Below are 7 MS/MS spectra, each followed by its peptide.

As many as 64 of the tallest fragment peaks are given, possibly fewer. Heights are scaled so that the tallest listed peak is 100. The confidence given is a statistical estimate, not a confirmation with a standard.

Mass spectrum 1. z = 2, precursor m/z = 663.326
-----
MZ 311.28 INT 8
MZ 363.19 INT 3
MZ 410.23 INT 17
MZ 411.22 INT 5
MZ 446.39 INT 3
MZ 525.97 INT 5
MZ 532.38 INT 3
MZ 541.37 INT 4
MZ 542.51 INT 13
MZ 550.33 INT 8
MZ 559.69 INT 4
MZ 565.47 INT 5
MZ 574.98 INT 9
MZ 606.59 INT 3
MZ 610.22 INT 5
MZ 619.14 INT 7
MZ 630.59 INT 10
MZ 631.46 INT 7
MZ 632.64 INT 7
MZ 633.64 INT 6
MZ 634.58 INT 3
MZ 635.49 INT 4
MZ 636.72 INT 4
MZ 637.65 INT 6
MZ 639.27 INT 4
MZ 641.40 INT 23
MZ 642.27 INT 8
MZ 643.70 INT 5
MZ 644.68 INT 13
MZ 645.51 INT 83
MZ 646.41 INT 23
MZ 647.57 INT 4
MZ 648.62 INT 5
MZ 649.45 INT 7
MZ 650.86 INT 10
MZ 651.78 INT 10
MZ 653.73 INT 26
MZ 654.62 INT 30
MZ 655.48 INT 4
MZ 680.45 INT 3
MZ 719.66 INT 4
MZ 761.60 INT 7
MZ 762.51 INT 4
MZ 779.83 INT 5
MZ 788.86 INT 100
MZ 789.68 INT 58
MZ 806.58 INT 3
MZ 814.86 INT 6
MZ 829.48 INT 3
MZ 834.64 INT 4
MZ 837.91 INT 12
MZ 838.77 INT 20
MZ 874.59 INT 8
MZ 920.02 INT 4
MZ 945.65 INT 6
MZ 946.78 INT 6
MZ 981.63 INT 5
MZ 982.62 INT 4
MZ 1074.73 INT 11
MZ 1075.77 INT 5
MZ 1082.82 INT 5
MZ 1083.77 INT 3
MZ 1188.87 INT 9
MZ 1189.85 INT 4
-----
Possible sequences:
* HNEAIDAELSAR - highly likely, 90%
Modifications: none
Marked peaks:
  654.62 p-H2O++
  1074.73 y10
  1188.87 y11
  874.59 y8
  761.60 y7
  945.65 y9
  565.47 b5
  1075.77 y10 iso1
  762.51 y7 iso1
  1189.85 y11 iso1
  680.45 b6
  363.19 b3-H2O
  446.39 y4

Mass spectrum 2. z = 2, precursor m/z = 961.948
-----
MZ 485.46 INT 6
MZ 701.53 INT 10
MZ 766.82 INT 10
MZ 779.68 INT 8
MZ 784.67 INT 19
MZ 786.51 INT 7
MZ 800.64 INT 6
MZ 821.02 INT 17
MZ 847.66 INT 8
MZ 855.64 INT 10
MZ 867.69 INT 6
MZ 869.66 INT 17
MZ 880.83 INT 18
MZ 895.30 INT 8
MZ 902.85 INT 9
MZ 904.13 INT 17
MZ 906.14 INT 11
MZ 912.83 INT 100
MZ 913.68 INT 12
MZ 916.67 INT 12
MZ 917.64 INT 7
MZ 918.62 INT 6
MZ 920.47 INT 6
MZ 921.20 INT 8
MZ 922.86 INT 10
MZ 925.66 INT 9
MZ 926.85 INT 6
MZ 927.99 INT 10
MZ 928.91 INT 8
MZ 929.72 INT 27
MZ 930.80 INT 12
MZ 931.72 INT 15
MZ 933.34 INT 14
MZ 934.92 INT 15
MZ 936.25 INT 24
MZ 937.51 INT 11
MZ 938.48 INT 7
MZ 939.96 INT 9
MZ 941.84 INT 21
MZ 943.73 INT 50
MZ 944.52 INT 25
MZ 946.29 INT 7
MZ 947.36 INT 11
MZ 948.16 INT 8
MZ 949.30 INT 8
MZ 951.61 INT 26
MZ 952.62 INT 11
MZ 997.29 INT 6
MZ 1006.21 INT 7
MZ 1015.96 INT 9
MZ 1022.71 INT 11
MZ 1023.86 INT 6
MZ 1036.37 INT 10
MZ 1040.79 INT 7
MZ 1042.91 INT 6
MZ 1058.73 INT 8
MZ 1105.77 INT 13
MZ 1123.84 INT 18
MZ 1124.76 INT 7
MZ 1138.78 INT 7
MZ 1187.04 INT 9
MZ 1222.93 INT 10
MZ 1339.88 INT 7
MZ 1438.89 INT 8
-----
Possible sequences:
* DQEQAEVTAATSETEVSK - highly likely, 90%
Modifications: none
Marked peaks:
  951.61 y9
  1123.84 y11
  880.83 y8
  1105.77 y11-H2O
  1022.71 y10
  952.62 y9 iso1
  701.53 b6
  1222.93 y12
  779.68 y7
  1124.76 y11 iso1
  1023.86 y10 iso1
  800.64 b7

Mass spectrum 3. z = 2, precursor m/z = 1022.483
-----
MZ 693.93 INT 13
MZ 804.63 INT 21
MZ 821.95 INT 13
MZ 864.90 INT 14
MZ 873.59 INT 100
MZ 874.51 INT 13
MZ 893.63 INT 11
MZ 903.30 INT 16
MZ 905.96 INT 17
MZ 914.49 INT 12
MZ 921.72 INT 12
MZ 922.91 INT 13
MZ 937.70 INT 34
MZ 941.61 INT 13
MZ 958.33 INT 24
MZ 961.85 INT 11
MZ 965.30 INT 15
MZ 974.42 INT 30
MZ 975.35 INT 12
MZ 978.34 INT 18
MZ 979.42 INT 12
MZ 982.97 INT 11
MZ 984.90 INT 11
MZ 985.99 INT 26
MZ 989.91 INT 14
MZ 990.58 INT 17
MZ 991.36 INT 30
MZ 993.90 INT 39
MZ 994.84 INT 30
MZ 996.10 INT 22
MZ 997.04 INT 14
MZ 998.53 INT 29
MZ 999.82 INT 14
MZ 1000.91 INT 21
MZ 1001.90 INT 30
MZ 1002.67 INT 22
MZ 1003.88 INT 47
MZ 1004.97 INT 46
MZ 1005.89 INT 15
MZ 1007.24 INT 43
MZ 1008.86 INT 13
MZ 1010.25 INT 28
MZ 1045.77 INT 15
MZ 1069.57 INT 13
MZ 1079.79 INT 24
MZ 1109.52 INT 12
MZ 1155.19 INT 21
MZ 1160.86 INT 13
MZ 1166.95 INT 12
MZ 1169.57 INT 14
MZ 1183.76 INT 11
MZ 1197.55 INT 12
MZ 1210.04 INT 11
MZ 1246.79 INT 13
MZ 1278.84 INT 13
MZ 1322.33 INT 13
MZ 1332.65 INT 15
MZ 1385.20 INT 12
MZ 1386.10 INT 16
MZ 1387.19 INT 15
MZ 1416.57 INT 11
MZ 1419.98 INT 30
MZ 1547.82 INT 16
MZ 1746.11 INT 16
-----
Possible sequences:
* VAQPTGASGDDAGIDSDLQAR - highly likely, 90%
Modifications: none
Marked peaks:
  873.59 y18++
  937.70 y19++
  974.42 y9
  1419.98 y14
  804.63 y7
  1547.82 y16
  1746.11 y18
  1045.77 y10
  1332.65 y13
  1160.86 y11
  1109.52 b13-H2O
  975.35 y9 iso1

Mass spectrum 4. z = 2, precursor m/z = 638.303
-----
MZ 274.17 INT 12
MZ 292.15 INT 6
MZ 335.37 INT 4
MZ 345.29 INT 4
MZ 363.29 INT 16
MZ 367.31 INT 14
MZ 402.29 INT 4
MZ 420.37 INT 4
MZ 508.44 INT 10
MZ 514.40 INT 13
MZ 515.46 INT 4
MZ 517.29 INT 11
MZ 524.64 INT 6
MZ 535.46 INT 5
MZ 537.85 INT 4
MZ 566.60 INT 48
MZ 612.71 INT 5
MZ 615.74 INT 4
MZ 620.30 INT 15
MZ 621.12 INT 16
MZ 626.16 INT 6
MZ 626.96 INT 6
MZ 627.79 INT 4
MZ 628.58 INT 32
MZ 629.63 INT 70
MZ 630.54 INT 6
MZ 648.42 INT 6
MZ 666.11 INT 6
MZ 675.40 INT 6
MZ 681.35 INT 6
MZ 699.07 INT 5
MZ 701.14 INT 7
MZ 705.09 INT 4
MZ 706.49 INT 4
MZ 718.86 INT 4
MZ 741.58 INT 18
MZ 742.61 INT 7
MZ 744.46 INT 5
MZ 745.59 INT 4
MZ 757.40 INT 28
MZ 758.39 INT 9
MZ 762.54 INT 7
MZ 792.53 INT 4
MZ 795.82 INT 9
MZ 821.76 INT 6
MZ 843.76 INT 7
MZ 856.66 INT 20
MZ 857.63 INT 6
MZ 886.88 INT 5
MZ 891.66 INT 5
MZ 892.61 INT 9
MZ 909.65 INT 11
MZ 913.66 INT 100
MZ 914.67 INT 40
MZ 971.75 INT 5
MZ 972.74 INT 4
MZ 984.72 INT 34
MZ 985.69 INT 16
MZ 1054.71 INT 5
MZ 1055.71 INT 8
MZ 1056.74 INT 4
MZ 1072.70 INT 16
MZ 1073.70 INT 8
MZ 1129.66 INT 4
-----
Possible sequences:
* GSFAGDLNFYGK - almost certain, 99%
Modifications: none
Marked peaks:
  913.66 y8
  629.63 p-H2O++
  566.60 y10++
  914.67 y8 iso1
  984.72 y9
  628.58 y5
  856.66 y7
  741.58 y6
  985.69 y9 iso1
  363.29 b4
  1072.70 b10
  367.31 y3
  514.40 y4
  909.65 b9
  892.61 b9-NH3
  1073.70 b10 iso1
  1055.71 b10-NH3
  762.54 b8
  742.61 y6 iso1
  857.63 y7 iso1
  648.42 b7
  535.46 b6
  891.66 b9-H2O
  1054.71 b10-H2O
  744.46 b8-H2O
  335.37 a4
  1129.66 b11
  402.29 b5-H2O
  345.29 b4-H2O
  420.37 b5
  515.46 y4 iso1
  1056.74 b10-NH3 iso1

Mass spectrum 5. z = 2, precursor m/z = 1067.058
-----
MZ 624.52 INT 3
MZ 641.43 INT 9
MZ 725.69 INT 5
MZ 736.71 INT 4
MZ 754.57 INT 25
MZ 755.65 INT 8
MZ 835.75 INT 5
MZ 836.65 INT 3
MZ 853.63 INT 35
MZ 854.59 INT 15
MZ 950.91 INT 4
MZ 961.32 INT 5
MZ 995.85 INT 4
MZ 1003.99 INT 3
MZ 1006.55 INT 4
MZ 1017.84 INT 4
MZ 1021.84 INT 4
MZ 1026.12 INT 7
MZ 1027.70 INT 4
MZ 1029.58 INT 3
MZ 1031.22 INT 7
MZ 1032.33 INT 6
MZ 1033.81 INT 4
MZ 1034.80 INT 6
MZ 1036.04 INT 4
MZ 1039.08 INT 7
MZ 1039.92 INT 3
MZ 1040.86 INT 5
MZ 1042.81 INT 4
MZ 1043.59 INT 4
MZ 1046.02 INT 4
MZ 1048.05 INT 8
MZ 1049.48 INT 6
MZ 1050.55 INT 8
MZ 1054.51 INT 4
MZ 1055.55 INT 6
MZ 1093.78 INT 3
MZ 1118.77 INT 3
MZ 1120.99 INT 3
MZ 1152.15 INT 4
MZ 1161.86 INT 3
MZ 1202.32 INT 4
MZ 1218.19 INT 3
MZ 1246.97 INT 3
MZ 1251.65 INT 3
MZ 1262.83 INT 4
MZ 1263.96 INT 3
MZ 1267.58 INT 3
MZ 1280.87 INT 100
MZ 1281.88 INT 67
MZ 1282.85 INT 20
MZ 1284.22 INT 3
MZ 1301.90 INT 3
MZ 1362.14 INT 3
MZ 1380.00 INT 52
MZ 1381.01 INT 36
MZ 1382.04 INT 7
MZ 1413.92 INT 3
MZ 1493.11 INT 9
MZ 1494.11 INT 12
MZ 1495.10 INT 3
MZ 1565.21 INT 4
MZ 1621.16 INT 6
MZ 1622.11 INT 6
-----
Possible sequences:
* ALQEAGAIVPTSYEGLESAVK - highly likely, 90%
Modifications: none
Marked peaks:
  1280.87 y12
  1281.88 y12 iso1
  1380.00 y13
  1381.01 y13 iso1
  853.63 b9
  754.57 b8
  854.59 b9 iso1
  641.43 b7
  1493.11 y14
  755.65 b8 iso1
  1621.16 y16
  1034.80 b11-NH3
  1622.11 y16 iso1
  835.75 b9-H2O
  1033.81 b11-H2O
  736.71 b8-H2O
  995.85 y9
  1262.83 y12-H2O
  950.91 b10
  624.52 b7-NH3
  1301.90 b13
  1413.92 b14-NH3

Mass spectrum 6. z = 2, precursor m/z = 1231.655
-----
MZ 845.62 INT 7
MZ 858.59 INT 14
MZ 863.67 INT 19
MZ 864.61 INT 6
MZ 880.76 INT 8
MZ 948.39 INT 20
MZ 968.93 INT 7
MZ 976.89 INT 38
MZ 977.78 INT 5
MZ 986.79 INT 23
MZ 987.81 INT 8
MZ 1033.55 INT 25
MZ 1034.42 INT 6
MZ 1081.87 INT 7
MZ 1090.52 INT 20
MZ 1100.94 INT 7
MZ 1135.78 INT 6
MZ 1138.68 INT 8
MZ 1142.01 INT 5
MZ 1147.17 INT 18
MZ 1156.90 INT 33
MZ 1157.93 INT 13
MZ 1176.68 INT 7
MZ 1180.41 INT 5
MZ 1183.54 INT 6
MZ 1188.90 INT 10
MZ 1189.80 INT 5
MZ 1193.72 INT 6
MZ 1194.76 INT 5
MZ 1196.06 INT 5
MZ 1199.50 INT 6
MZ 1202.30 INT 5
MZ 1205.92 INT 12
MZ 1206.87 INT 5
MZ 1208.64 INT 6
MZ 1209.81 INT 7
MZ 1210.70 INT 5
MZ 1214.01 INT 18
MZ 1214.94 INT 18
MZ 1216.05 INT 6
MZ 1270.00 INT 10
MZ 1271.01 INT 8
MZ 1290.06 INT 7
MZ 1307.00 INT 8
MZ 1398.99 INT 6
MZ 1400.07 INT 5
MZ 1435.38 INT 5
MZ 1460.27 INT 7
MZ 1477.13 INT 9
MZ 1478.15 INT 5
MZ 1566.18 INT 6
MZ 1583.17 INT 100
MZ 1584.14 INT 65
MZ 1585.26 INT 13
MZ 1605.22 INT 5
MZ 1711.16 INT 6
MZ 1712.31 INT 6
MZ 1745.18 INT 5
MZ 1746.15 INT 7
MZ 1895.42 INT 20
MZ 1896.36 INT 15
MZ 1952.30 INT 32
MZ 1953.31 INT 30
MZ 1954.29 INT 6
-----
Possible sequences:
* AVLNIGPSQPSELGIQENAQGLAR - almost certain, 99%
Modifications: none
Marked peaks:
  1583.17 y15
  1584.14 y15 iso1
  976.89 y19++
  1156.90 y11
  1952.30 y19
  1953.31 y19 iso1
  986.79 y9
  1895.42 y18
  948.39 y18++
  1090.52 y21++
  863.67 b9-NH3
  1896.36 y18 iso1
  858.59 y8
  1157.93 y11 iso1
  1270.00 y12
  1477.13 b15
  987.81 y9 iso1
  880.76 b9
  1271.01 y12 iso1
  1307.00 b13
  1081.87 y10-H2O
  1290.06 b13-NH3
  864.61 b9-NH3 iso1
  1398.99 y13
  1712.31 y16 iso1
  1711.16 y16
  1605.22 b16
  1400.07 y13 iso1
  977.78 b10
  1478.15 b15 iso1

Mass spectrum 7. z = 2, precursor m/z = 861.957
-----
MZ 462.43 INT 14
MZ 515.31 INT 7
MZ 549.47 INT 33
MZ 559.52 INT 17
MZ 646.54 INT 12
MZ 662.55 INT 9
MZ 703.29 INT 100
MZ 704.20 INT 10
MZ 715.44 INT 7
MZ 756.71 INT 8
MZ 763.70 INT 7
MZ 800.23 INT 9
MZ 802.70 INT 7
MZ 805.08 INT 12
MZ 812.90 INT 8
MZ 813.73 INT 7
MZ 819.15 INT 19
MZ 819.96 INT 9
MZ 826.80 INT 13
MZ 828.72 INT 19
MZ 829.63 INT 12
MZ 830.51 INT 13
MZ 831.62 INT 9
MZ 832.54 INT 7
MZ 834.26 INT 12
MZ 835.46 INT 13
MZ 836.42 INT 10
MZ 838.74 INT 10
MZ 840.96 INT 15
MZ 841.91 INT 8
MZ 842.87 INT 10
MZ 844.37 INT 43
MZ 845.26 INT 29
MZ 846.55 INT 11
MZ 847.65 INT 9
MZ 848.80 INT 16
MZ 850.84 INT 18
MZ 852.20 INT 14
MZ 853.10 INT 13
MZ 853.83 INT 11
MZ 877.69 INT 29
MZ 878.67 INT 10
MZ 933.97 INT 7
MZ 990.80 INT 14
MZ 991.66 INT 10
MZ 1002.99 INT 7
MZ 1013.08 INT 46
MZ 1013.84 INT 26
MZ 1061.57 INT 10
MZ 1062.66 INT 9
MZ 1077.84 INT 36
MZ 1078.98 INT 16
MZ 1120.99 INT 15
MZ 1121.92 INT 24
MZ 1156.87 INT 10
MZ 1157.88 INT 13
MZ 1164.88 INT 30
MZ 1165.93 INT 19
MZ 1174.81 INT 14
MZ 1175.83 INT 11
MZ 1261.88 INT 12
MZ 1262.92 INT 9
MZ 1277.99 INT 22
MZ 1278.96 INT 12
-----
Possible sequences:
* GAM(+15.99)AVLSSLNTLSSTVR - almost certain, 99%
Modifications: oxidation on M3
Marked peaks:
  1077.84 y10
  549.47 y5
  1164.88 y11
  877.69 y8
  1277.99 y12
  828.72 b9-H2O
  1165.93 y11 iso1
  559.52 b6
  1078.98 y10 iso1
  990.80 y9
  1174.81 b12
  462.43 y4
  1157.88 b12-NH3
  1278.96 y12 iso1
  1261.88 b13
  646.54 b7
  829.63 b9-H2O iso1
  1175.83 b12 iso1
  846.55 b9
  991.66 y9 iso1
  878.67 y8 iso1
  1156.87 b12-H2O
  1262.92 b13 iso1
  662.55 y6
  763.70 y7

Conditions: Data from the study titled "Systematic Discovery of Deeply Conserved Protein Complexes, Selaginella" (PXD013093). organism=Selaginella moellendorffii. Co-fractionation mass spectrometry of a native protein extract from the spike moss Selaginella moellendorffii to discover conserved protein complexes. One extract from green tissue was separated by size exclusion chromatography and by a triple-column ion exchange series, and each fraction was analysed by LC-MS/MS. The protease used was trypsin. Mass spectrometer: Orbitrap Fusion Lumos. Fragment tolerance: 0.5 m/z.